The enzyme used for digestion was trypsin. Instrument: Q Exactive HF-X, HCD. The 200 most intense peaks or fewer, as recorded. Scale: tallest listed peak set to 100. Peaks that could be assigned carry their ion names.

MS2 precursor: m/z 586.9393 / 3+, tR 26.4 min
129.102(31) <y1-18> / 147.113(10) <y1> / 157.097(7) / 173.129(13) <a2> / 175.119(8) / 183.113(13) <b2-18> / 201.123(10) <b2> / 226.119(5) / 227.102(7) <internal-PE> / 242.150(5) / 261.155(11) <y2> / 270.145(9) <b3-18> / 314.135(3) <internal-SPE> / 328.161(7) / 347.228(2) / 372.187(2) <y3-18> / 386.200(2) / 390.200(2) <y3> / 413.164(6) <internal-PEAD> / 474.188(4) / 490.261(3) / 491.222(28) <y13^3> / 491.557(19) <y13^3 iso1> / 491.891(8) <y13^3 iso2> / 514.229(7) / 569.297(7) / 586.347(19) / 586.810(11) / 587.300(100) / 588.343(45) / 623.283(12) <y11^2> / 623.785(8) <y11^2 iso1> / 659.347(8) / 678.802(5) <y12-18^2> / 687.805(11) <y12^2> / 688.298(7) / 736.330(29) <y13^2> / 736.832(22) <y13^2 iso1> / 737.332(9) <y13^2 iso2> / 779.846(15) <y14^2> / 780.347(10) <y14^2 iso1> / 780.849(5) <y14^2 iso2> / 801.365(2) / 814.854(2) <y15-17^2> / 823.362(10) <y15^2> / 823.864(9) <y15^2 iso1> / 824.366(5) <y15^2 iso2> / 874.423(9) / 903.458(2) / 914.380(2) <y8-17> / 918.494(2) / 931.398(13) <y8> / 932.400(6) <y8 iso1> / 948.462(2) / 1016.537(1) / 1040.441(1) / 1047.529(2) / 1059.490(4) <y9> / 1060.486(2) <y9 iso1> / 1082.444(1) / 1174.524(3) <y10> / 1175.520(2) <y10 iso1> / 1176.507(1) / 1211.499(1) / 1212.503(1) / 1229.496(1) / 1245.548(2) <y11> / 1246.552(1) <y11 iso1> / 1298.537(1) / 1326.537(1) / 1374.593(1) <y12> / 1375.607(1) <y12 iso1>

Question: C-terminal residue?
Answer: The residue is lysine (K).

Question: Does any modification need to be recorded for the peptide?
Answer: No, there is none to report.

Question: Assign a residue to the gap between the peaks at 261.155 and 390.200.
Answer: Delta = 129.045; match: glutamate (E) (residue mass 129.043).

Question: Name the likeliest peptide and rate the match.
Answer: LSSPEADKGPEEEENK
Confidence: high